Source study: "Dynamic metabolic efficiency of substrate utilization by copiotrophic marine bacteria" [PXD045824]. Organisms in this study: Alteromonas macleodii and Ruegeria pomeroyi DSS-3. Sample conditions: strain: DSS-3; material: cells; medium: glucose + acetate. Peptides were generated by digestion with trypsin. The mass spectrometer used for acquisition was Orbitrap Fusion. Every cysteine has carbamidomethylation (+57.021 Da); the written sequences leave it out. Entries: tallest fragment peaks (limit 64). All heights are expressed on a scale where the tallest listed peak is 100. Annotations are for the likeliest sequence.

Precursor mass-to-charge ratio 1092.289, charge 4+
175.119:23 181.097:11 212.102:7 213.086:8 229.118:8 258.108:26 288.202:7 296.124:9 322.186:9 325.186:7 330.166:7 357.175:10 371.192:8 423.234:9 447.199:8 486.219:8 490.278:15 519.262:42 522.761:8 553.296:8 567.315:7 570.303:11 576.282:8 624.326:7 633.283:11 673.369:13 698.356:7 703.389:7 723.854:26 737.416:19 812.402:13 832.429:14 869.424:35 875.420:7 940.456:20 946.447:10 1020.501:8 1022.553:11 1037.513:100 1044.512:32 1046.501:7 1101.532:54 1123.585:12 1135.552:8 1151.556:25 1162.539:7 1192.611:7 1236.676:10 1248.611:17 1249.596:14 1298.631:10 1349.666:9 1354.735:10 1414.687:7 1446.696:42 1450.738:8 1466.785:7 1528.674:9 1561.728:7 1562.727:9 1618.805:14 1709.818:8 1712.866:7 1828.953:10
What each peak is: 175.119: y1+ +R; 322.186: y2+ +F; 423.234: y3+ +T; 570.303: y4+ +F; 698.356: y5+ +Q; 812.402: y6+ +N; 869.424: y7+ +G; 940.456: y8+ +A; 1037.513: y9+ +P; 519.262: y9++; 1151.556: y10+ +N; 576.282: y10++; 1298.631: y11+ +F; 1528.674: y13+ +DD; 258.108: b3+ +AGE; 371.192: b4+ +I; 486.219: b5+ +D; 633.283: b6+ +F; 875.420: b8+ +IE; 946.447: b9+ +A; 1618.805: b15+; 1828.953: b17+ +PL; 212.102: int. PN; 213.086: int. DP; 229.118: int. ID; 325.186: int. PNI; 330.166: int. TLD; 447.199: int. PPHD; 673.369: int. PPHDLL
What it could be:
* AGEIDFIEAPPHDLLPLLKDDPNITLDDFNPAGNQFTFR | 90%
Theoretical neutral mass: 4365.1594 Da
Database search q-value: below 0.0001
From protein: Oligopeptide ABC transporter, periplasmic oligopeptide-binding protein (SPO1210, Q5LU48)
Location: 254-292
Species: Ruegeria pomeroyi
Measured neutral mass: 4365.127 Da
Order not shown by the fragments: A1-E3, I7-E8, P10-L15, P16-L17, L18-L26